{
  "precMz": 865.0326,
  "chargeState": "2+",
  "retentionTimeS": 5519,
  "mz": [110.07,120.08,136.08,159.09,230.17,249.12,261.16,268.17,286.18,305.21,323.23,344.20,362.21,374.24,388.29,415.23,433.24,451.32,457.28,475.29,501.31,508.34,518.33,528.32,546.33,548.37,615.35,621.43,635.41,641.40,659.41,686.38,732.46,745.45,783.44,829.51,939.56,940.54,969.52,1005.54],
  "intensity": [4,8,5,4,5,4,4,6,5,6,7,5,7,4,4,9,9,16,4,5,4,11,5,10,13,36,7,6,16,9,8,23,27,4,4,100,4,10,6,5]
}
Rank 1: ALTFLLLQPPSPK[TMTpro]
P(correct): 0.99
PTMs: a TMTpro tag on K13
Molecular formula: C77[13C]7H138N16[15N]2O20
Monoisotopic mass: 1728.0510 Da
Mass error: -0.2 ppm
Matched intensity: 76%
From protein: WD repeat-containing protein 7 (Wdr7, Q9ERH3)
Position in protein: 1176-1188
Precursor neutral mass: 1728.051 Da
Residues whose order the peaks leave open: A1-T3, L7-Q8
Interpreted peaks: 120.08 [F immonium], 249.12 [int. TF], 261.16 [int. FL], 268.17 [b3-18], 286.18 [b3], 305.21 [whole tag], 344.20 [int. LTF-18], 362.21 [int. LTF], 374.24 [int. FLL], 415.23 [b4-18], 433.24 [b4], 451.32 [y1], 475.29 [int. LTFL], 518.33 [a5], 528.32 [b5-18], 546.33 [b5], 548.37 [y2], 635.41 [y3], 641.40 [b6-18], 659.41 [b6], 732.46 [y4], 829.51 [y5], 939.56 [y6-18], 940.54 [y6-17]

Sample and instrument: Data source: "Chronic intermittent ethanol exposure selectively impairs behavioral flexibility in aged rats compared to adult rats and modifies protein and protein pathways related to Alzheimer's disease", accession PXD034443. Organism: Rattus norvegicus. Sample conditions: material: hippocampus; time: young adult (8 weeks old at start); tmt mix: ethanol gavage and water gavage rats; fraction: 23. Digestion: trypsin. The instrument in this experiment was Q Exactive HF.